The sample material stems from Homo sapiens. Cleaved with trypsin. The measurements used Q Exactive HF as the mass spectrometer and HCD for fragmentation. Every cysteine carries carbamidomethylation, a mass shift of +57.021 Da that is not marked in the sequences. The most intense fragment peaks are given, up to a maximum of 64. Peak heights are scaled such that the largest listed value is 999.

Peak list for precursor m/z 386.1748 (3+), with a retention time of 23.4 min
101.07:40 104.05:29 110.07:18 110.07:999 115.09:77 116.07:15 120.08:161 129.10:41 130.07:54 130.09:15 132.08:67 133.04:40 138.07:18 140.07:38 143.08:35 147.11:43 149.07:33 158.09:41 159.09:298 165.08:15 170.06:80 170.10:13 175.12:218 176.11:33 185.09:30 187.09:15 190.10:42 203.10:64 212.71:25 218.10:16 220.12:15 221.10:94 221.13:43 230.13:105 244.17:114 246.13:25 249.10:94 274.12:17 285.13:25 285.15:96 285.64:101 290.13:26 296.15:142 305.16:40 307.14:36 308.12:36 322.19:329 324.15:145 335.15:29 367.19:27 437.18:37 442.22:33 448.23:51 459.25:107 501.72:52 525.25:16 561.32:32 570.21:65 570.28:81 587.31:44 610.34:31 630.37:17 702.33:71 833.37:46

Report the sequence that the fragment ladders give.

The precursor ion at m/z 386.1748 carries charge 3+, so its neutral mass is 1155.503 Da.

From a start of water plus a proton (19.018), the y ions read from the C-terminal end:
y1 175.12: +156.10 = R
y2 322.19: +147.07 = F
y3 459.25: +137.06 = H
y4 587.31: +128.06 = Q
y5 702.33: +115.02 = D
y6 833.37: +131.04 = M
Mass difference, last y ion to MH+: 323.14 = a mass that would fit H + W

b series, reading in from the N-terminus, initial value a proton (1.007):
b2 324.15: +323.14 = a mass that would fit H + W
b4 570.21: +246.06 = a mass that would fit D + M

So far the sequence reads <gap 323.14>MDQHFR, with masses in place of the unread parts.

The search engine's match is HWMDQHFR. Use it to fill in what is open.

323.14: HW, 323.138 by calculation
The whole peptide comes to 1155.503 Da, against 1155.503 measured.

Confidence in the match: 0.99
Assigned peaks: immonium Q (101.07) | immonium M (104.05) | immonium H (110.07) | immonium F (120.08) | y1-NH3+ (158.09) | immonium W (159.09) | y1+ (175.12) | y3++ (230.13) | int(HF) (285.13) | y4-NH3++ (285.64) | a2+ (296.15) | y2-NH3+ (305.16) | y2+ (322.19) | b2+ (324.15) | b3-H2O+ (437.18) | y3-NH3+ (442.22) | y3+ (459.25) | y7-NH3++ (501.72) | b4+ (570.21) | y4-NH3+ (570.28) | y4+ (587.31) | y5+ (702.33) | y6+ (833.37)